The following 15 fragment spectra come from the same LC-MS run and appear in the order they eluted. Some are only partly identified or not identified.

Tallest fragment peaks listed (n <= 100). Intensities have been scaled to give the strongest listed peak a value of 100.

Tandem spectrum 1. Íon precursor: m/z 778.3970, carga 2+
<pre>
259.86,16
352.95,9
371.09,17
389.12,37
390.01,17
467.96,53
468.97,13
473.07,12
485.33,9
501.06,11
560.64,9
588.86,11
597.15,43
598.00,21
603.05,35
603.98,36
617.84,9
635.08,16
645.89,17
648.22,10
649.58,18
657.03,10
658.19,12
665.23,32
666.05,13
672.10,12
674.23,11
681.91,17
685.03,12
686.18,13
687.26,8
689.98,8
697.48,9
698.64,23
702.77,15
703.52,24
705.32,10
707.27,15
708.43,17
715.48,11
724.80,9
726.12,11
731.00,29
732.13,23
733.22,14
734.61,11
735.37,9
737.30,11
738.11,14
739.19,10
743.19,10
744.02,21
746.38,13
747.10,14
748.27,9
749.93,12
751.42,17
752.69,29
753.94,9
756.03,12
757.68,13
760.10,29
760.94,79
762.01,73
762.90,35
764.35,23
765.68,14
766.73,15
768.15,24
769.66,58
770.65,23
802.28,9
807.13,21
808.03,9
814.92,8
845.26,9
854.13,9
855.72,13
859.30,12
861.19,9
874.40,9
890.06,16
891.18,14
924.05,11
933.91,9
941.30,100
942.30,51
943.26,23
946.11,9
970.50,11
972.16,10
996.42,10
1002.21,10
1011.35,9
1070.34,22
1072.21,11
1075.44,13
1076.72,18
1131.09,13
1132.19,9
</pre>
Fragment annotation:
y2	259.86
y3	389.12
y5	603.05
y8	941.30
y9	1070.34
y12^2+	665.23
b4-H2O	352.95
b5-H2O	467.96
b8-H2O	807.13
b4 or y3-H2O	371.09
b5-H2O 13C	468.97
b8-H2O 13C	808.03
y8 13C	942.30
Peptide candidates:
1. EPSGDEPLQTIELK	high, 99%

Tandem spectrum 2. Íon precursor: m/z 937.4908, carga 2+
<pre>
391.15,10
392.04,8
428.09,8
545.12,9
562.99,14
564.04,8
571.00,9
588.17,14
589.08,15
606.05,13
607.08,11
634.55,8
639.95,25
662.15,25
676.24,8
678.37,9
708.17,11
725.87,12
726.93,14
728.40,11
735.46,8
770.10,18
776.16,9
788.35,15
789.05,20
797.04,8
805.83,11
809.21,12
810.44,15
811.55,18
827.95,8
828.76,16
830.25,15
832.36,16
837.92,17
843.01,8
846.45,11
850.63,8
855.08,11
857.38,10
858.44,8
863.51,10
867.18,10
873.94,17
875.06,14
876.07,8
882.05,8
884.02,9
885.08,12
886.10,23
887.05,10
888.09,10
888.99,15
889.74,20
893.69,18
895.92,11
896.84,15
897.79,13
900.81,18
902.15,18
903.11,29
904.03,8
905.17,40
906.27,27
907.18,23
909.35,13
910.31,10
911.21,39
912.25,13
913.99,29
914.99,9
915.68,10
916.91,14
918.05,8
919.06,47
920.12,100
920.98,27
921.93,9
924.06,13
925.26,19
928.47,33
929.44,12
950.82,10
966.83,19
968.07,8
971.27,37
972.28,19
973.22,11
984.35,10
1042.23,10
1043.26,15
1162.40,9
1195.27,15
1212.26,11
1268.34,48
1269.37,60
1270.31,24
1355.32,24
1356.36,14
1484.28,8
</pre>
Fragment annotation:
y5	562.99
y6	662.15
y9	971.27
y10	1042.23
y12	1268.34
y12^2+	634.55
y13	1355.32
y14^2+	735.46
b6	606.05
b9	903.11
b12	1212.26
b6-H2O	588.17
b6-NH3	589.08
b9-H2O	885.08
b9-NH3	886.10
b12-NH3	1195.27
precursor-H2O^2+	928.47
b9-NH3 13C	887.05
b9 13C	904.03
y9 13C	972.28
y13 13C	1356.36
Peptide candidates:
1. FAVSNSPEAPLVVATPM(+15.99)K	high, 99%

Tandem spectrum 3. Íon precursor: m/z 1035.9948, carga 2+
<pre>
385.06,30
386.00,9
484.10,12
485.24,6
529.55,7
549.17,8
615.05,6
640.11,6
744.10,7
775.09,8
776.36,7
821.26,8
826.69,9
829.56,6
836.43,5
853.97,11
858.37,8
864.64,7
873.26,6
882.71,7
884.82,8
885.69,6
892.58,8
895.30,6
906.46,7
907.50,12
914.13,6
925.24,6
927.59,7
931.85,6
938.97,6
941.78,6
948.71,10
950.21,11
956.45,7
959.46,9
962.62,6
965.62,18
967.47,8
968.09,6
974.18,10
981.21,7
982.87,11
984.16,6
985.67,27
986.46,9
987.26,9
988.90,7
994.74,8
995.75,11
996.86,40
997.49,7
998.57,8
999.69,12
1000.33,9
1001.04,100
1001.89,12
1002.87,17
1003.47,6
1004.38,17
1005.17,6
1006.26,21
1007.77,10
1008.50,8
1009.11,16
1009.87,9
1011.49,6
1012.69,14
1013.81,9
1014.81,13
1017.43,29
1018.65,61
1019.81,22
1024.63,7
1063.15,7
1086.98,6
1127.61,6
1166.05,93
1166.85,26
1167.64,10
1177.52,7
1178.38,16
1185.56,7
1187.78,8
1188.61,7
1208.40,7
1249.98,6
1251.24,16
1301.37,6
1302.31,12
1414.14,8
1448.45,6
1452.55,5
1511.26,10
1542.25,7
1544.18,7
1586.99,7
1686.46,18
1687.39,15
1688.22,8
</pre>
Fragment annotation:
y3	385.06
y4	484.10
y5	615.05
y8	858.37
b7	821.26
b8	984.16
b15	1686.46
b6-H2O	640.11
b8-NH3	967.47
y3 13C	386.00
b15 13C	1687.39
Peptide candidates:
1. TQVTVEYYNDDGAMVPIR	fairly high, 90%

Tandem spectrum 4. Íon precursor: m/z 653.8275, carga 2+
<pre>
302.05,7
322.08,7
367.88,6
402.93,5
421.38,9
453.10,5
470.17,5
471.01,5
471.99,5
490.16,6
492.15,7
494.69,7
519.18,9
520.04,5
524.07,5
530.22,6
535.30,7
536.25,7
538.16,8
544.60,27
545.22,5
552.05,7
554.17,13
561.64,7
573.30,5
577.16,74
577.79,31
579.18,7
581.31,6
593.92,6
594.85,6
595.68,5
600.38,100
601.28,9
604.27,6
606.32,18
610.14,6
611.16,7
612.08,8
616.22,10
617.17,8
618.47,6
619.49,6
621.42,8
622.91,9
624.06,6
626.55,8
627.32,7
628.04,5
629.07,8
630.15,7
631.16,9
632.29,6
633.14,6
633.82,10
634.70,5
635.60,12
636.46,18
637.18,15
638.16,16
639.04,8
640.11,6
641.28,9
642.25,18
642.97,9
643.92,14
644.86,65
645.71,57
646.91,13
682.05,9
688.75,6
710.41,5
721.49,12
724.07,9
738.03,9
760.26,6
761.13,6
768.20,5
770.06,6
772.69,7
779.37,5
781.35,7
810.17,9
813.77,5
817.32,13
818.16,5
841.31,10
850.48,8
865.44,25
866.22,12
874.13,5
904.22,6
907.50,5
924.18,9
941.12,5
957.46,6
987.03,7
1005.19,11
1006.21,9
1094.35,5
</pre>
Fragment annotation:
y5	519.18
y7	760.26
y8	817.32
y9	904.22
y10	1005.19
b3	402.93
b7-H2O	770.06
precursor-H2O^2+	644.86
y8 13C	818.16
Peptide candidates:
1. WDTSGLQGMALK	high, 99%

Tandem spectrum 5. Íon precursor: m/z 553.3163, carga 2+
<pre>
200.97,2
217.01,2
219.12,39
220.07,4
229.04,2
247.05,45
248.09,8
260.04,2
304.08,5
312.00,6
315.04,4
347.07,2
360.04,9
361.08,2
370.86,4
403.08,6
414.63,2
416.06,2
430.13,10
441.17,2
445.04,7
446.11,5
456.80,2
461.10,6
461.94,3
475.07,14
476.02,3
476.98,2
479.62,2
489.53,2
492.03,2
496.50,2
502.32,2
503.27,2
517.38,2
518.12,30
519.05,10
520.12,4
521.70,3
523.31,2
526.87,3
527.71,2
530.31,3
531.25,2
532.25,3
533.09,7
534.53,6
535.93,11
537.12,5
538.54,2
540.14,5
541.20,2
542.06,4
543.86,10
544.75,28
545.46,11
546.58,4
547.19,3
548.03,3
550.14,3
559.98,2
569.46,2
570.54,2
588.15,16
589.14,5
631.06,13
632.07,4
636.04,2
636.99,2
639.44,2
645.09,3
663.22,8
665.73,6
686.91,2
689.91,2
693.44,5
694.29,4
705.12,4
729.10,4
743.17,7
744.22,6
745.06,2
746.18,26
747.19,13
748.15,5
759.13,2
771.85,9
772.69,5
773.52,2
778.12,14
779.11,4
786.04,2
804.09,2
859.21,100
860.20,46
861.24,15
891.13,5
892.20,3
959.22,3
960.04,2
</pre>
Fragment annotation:
y3	347.07
y4	461.10
y5	532.25
y6	631.06
y7	746.18
y8	859.21
y8^2+	430.13
b2	247.05
b3	360.04
b4	475.07
b6	645.09
b7	759.13
b9	959.22
a2	219.12
b3 13C	361.08
y4 13C	461.94
b4 13C	476.02
y6 13C	632.07
y7 13C	747.19
y8 13C	860.20
b9 13C	960.04
Peptide candidates:
1. FVIDVANSIK	high, 99%

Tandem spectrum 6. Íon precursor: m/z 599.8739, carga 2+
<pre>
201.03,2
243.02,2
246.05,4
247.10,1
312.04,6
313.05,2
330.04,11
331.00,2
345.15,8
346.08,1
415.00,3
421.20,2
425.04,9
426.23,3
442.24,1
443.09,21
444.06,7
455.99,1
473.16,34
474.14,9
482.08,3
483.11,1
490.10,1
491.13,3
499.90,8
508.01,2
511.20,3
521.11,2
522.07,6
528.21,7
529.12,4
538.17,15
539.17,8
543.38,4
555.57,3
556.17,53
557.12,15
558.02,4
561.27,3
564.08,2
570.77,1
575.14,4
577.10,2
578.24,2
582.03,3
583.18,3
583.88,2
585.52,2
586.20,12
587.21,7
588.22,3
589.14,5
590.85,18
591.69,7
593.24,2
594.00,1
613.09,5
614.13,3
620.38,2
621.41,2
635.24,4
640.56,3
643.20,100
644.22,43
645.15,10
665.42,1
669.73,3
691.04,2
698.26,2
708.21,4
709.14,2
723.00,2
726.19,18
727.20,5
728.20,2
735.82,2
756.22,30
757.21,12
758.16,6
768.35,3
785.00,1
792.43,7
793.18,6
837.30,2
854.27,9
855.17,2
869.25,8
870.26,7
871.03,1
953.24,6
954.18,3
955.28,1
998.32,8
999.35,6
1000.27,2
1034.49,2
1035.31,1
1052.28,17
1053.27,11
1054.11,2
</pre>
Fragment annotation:
y2	246.05
y3	345.15
y4	473.16
y5	586.20
y6	643.20
y7	756.22
y8	869.25
y9	998.32
b2	201.03
b3	330.04
b4	443.09
b5	556.17
b6	613.09
b7	726.19
b8	854.27
b9	953.24
b10	1052.28
b3-H2O	312.04
b4-H2O	425.04
b5-H2O	538.17
b7-H2O	708.21
a4	415.00
precursor-H2O^2+	590.85
b4-H2O 13C	426.23
b4 13C	444.06
y4 13C	474.14
b5 13C	557.12
y6 13C	644.22
b7-H2O 13C	709.14
b7 13C	727.20
y7 13C	757.21
b8 13C	855.17
b9 13C	954.18
y9 13C	999.35
b10 13C	1053.27
Peptide candidates:
1. LSELLGIQVVK	medium, 70%
2. LSELLGLQVVK	very low, 30%

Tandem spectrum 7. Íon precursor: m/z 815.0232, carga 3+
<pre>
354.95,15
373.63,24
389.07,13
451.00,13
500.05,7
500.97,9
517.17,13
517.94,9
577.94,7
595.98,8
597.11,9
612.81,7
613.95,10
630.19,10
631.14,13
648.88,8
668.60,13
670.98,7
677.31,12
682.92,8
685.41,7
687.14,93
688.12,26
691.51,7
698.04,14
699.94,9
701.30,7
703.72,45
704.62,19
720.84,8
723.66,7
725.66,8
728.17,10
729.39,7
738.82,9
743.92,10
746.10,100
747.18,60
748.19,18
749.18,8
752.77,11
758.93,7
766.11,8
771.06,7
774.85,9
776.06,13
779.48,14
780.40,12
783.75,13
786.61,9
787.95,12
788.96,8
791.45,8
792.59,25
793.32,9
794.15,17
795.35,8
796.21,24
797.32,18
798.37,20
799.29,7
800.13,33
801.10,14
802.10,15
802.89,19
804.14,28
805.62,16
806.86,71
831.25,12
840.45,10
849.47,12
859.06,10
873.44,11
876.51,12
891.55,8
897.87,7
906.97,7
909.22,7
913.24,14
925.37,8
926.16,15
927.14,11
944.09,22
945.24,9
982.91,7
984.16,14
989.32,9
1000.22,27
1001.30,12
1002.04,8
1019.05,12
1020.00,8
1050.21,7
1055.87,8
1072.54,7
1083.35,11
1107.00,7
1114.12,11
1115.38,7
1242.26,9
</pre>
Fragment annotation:
y6	746.10
y14^2+	873.44
b12^2+	677.31
b15^2+	849.47
b16^2+	897.87
b13-H2O^2+	703.72
y6 13C	747.18
Peptide candidates:
1. LGEPAETYEDFTAC(+57.02)LPANEC(+57.02)R	fairly high, 90%

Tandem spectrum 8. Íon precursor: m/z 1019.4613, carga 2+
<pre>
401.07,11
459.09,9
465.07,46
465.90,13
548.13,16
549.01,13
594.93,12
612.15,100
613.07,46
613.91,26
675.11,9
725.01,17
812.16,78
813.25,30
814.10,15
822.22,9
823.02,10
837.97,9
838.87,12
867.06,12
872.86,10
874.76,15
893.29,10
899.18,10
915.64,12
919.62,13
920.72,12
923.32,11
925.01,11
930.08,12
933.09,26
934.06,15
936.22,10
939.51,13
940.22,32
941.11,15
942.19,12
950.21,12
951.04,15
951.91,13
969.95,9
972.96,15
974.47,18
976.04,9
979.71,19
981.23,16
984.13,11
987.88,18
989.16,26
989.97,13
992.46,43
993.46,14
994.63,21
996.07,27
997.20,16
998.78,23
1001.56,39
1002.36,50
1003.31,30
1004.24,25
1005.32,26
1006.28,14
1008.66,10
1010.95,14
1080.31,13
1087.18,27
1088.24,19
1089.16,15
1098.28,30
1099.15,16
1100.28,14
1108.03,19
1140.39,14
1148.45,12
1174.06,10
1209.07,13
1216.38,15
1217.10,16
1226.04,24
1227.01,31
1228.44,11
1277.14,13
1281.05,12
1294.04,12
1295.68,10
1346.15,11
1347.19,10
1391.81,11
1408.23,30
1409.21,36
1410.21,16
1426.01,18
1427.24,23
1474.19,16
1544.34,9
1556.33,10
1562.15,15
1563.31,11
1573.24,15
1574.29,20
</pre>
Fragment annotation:
y4	465.07
y5	612.15
y6	725.01
y7	812.16
y8	940.22
y9	1087.18
y10	1216.38
b7	822.22
b9	1098.28
b4-H2O	459.09
b6-H2O	675.11
b9-H2O	1080.31
y4 13C	465.90
y5 13C	613.07
y7 13C	813.25
y8 13C	941.11
y9 13C	1088.24
b9 13C	1099.15
Peptide candidates:
1. EAYLSEEEFQSIFGM(+15.99)NK	high, 99%

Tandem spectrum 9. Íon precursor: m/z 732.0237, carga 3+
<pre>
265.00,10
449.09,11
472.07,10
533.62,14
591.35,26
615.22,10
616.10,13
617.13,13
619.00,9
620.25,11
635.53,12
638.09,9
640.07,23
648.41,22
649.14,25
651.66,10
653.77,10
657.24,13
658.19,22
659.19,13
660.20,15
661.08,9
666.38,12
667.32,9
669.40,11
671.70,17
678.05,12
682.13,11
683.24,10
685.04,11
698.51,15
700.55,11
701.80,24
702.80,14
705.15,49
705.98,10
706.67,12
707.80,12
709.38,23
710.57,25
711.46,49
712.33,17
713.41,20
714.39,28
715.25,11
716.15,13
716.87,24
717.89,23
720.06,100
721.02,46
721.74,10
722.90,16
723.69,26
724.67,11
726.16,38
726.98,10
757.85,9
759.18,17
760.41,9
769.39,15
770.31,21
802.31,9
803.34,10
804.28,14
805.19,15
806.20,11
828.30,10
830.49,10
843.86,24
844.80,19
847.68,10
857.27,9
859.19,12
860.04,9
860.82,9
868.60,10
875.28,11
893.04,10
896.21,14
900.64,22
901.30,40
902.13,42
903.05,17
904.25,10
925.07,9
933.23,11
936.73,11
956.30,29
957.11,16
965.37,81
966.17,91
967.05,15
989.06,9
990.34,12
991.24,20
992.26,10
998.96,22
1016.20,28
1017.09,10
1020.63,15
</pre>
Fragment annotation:
y12^2+	649.14
y13^2+	705.15
y16^2+	901.30
y17^2+	965.37
b2	265.00
y11^2+ or b10-H2O^2+	591.35
precursor-H2O^3+	726.16
Peptide candidates:
1. YTEDM(+15.99)ELDDAVHTAILTLK	high, 99%

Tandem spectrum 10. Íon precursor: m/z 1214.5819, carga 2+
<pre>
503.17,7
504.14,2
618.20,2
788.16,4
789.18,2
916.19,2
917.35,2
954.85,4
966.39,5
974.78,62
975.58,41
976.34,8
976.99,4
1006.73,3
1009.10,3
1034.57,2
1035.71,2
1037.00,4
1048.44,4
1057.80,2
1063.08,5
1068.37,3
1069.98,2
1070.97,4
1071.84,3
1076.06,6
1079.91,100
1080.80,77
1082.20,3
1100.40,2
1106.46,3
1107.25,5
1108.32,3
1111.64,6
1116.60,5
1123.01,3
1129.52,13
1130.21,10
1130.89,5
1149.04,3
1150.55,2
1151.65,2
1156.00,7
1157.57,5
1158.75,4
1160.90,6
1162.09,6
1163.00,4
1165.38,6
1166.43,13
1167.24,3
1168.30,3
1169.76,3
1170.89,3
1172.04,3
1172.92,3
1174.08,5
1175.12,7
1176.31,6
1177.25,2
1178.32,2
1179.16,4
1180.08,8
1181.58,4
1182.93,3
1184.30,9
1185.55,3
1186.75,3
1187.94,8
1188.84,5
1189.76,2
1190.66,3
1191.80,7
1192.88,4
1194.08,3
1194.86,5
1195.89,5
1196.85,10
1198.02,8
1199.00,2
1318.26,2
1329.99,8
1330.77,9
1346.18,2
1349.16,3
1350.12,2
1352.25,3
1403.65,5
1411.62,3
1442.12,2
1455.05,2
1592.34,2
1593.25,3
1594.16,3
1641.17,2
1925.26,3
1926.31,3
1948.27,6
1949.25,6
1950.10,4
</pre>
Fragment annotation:
y5	503.17
y6	618.20
y18^2+	974.78
y20^2+	1079.91
y21^2+	1129.52
b12	1166.43
y5 13C	504.14
b12 13C	1167.24
Peptide candidates:
1. GLVPLPGSNDESWC(+57.02)QGLDGLASR	fairly high, 90%

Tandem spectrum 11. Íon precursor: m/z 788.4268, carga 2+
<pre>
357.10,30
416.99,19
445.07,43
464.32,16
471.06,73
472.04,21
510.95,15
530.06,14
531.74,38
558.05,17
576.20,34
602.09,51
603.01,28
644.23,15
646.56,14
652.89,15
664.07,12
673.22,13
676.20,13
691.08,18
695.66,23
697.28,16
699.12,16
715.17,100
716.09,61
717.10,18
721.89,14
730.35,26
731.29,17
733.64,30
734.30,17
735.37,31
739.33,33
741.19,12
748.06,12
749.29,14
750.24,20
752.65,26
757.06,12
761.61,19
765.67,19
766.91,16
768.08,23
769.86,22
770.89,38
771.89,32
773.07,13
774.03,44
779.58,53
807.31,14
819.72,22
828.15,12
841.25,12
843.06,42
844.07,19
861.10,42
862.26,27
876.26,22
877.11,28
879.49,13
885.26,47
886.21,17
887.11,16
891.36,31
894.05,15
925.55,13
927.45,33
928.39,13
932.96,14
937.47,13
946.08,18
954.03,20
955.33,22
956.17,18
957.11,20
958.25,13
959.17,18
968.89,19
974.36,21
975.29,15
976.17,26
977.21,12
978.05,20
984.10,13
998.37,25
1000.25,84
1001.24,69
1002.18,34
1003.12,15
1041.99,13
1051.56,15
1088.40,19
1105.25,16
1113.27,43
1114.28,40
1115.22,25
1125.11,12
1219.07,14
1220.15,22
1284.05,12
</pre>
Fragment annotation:
y3	357.10
y4	471.06
y5	602.09
y6	715.17
y7	828.15
y8	885.26
y9	1000.25
y10	1113.27
b5	576.20
b6	691.08
b7	748.06
b8	861.10
b9	974.36
b10	1105.25
y6-H2O	697.28
b4-H2O	445.07
b5-H2O	558.05
b6-H2O	673.22
precursor-H2O^2+	779.58
y4 13C	472.04
b8 13C	862.26
y8 13C	886.21
b9 13C	975.29
Peptide candidates:
1. EYGLIDGIIMNPLK	high, 99%

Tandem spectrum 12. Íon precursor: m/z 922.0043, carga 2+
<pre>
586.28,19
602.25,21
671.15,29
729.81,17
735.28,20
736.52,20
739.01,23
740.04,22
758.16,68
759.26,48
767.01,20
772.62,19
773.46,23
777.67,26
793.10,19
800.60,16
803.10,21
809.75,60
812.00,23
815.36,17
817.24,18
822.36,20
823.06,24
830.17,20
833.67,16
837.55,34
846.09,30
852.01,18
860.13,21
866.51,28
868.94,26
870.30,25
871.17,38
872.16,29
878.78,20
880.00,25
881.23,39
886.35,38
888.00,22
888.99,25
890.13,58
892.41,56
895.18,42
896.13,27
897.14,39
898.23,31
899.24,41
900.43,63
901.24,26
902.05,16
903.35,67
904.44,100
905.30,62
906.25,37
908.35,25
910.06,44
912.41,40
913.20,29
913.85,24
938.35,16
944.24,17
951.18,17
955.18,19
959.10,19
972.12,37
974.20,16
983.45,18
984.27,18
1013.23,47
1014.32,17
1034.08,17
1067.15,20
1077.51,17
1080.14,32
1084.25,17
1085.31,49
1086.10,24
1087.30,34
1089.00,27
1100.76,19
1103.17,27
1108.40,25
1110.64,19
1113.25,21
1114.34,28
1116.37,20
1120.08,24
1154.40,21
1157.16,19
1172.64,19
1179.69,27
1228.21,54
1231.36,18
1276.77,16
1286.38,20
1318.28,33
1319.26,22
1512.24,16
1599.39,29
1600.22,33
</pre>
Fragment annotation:
y6	671.15
y7	758.16
y8	871.17
y9	984.27
y10	1113.25
b5	602.25
b8	972.12
b9	1085.31
b8-NH3	955.18
b10-H2O	1154.40
Peptide candidates:
1. LC(+57.02)SQLQELISSVQLPK	fairly high, 90%

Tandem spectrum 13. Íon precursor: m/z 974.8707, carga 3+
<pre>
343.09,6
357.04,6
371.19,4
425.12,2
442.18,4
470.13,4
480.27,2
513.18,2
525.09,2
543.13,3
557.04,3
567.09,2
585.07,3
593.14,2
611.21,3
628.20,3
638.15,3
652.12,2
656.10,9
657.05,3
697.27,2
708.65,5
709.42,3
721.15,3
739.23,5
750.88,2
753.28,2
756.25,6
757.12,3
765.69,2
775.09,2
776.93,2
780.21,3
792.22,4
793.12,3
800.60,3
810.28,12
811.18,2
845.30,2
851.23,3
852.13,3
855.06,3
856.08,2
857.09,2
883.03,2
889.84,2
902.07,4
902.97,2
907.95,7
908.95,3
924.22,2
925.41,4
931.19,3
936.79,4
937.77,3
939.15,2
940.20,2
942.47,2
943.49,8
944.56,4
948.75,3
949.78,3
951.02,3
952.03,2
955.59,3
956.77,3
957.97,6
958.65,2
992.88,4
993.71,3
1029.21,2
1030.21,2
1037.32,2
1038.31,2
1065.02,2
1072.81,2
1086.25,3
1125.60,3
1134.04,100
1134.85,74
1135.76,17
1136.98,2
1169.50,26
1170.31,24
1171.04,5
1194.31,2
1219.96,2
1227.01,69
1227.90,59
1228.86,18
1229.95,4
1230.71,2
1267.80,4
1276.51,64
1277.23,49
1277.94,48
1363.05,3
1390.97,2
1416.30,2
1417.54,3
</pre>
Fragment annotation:
y4	513.18
y5	628.20
y6	756.25
y17^2+	943.49
y18^2+	992.88
y21^2+	1134.04
y22^2+	1169.50
y23^2+	1227.01
y24^2+	1276.51
b4	371.19
b5	470.13
b6	585.07
b7	656.10
b8	753.28
b7 13C	657.05
y6 13C	757.12
Peptide candidates:
1. ISGIVDAPNAVATLAIPTSIFDQDIRPK	high, 99%

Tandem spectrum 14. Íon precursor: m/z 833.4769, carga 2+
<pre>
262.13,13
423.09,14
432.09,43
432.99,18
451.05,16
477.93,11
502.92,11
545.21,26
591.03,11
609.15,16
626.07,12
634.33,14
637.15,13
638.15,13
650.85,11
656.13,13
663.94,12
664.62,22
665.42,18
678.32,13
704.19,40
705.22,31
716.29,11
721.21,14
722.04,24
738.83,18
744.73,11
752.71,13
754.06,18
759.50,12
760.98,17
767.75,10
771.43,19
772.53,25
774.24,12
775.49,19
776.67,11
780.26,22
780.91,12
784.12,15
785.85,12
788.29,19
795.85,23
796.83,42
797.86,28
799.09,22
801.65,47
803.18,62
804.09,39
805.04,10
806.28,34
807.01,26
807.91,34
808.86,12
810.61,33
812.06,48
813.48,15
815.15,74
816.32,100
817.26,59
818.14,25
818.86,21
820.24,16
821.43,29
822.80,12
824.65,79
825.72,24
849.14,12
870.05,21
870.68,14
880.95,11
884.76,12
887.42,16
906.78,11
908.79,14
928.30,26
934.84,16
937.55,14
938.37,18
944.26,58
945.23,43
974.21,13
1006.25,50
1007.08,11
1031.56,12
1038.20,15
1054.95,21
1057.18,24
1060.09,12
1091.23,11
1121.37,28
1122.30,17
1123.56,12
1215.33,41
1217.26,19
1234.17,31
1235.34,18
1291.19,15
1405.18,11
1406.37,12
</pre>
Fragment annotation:
y2	262.13
y4	432.09
y5	545.21
y8	887.42
y9	944.26
y12	1215.33
b4	451.05
b6	609.15
b11	1121.37
b6-H2O	591.03
b7-H2O	704.19
a4	423.09
precursor-H2O^2+	824.65
y9 13C	945.23
b11 13C	1122.30
Peptide candidates:
1. (-17.03)-QLLIGTIGDQVLGLDK	high, 99%

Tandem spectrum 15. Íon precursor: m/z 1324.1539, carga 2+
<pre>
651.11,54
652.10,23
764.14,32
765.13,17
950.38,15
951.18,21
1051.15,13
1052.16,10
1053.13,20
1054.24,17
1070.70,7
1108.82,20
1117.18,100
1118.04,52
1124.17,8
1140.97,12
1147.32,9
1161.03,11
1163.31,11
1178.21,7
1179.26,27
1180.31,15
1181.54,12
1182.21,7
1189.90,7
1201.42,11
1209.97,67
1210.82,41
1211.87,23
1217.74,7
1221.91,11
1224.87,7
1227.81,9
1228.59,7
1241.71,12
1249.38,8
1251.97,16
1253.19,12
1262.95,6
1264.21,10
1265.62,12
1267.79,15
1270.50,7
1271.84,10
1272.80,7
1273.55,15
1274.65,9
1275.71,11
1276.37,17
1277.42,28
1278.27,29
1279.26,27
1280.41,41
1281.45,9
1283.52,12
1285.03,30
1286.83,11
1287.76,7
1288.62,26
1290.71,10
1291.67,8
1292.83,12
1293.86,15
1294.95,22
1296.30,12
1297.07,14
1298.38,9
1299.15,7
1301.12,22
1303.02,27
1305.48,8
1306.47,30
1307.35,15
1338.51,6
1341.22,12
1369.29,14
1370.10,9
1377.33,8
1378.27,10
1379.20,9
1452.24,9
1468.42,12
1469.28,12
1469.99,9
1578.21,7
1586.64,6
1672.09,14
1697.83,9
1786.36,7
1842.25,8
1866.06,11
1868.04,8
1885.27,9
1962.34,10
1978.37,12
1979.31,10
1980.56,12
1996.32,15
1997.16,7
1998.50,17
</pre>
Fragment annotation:
y5	651.11
y6	764.14
y8	950.38
y9	1051.15
y10	1179.26
y11	1278.27
y12	1377.33
y20^2+	1117.18
y21^2+	1209.97
b11	1270.50
b12	1369.29
b13	1468.42
b9-NH3	1053.13
b10-NH3	1124.17
y5 13C	652.10
y6 13C	765.13
b9-NH3 13C	1054.24
y10 13C	1180.31
y11 13C	1279.26
b12 13C	1370.10
b13 13C	1469.28
Peptide candidates:
1. DIWPSNDEIAEVVQTSVLPEMFK	fairly high, 90%

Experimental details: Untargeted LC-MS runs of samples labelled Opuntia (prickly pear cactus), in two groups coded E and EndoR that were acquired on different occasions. Proteolysis: trypsin. Fragmentation was done with CID. MS2 resolution: low (0.5 m/z tolerance).